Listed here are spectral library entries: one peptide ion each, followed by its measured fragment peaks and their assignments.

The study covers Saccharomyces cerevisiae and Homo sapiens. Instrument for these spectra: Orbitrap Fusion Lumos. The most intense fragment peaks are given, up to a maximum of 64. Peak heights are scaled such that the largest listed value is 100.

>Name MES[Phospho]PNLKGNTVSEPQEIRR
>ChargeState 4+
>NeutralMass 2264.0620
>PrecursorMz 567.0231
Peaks
(158.964 37) / (166.277 11) / (167.066 10) / (167.081 19) / (173.128 10) / (178.276 16) / (203.930 12) / (233.095 20) <a2> / (255.028 14) / (261.090 35) <b2>
(281.125 17) / (293.317 11) / (363.793 12) / (399.733 59) <y6^2+> / (428.089 18) <b3> / (430.852 24) / (477.504 16) / (477.758 19) / (507.770 80) <y8^2+> / (533.932 15)
(534.263 19) <y18^4+> / (555.279 15) / (557.306 18) <y9^2+> / (580.984 16) <y15^3+> / (605.727 14) / (607.827 16) <y10^2+> / (613.337 80) <y16^3+> / (613.668 100) <y16^3+ isotope> / (630.671 33) / (636.342 94)
(646.007 14) / (667.342 20) / (673.352 79) / (679.356 73) / (693.360 90) <y12^2+> / (726.779 13) / (742.788 16) / (744.900 14) / (757.407 33) <y13^2+> / (813.951 37) <y14^2+>
(980.648 15) / (1672.993 14) / (1708.518 15) / (1753.568 16)
$$$$
Certainty: 0.99

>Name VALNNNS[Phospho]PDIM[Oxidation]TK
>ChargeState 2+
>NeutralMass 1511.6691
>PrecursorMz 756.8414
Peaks
(129.102 11) <y1-18> / (132.033 4) / (133.663 5) / (136.062 68) / (142.036 5) / (143.118 9) <a2> / (147.113 9) <y1> / (152.057 100) / (152.159 5) / (154.242 4)
(158.964 9) / (162.750 5) / (171.113 19) <b2> / (175.118 6) / (178.274 13) / (248.160 15) <y2> / (250.093 7) / (258.727 5) / (272.171 9) / (279.086 8)
(282.782 6) / (284.196 7) <b3> / (312.049 13) / (330.061 12) / (348.070 8) / (348.167 6) / (395.196 24) <y3> / (438.642 6) / (461.084 10) / (483.066 11)
(508.281 13) <y4> / (574.330 12) / (614.288 9) / (614.339 27) / (656.363 7) <y6-64> / (663.325 7) / (673.401 17) / (699.308 9) / (699.373 32) / (708.378 23)
(708.776 7) / (720.359 34) <y6> / (842.852 7) / (887.365 7) <y7> / (903.428 15) <y8-98> / (992.322 6) / (1044.014 6) / (1045.567 36) / (1212.461 9) <y10-17> / (1229.489 12) <y10>
(1236.966 7)
$$$$
Certainty: 0.99

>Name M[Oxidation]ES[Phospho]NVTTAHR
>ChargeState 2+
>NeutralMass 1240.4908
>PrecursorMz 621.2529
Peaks
(112.050 17) / (112.862 10) / (119.651 11) / (119.830 11) / (129.102 28) / (131.060 11) / (134.032 13) / (136.062 16) / (142.183 11) / (152.081 12)
(158.964 29) / (174.038 16) / (175.118 17) <y1> / (178.269 100) / (221.456 12) / (249.090 14) <a2> / (259.074 19) <b2-18> / (266.113 17) / (277.085 18) <b2> / (285.489 15)
(295.794 15) / (312.177 19) <y2> / (313.777 18) / (313.828 15) / (346.106 24) <b3-98> / (383.213 16) <y3> / (434.225 37) <y8-98^2+> / (460.147 27) <b4-98> / (484.261 43) <y4> / (540.265 39)
(563.756 16) / (569.588 13) / (572.265 65) <parent-98^2+> / (585.310 83) <y5> / (684.384 21) / (798.419 47) <y7> / (867.441 39) <y8-98> / (949.562 14) / (965.414 15) <y8>
$$$$
Certainty: 0.99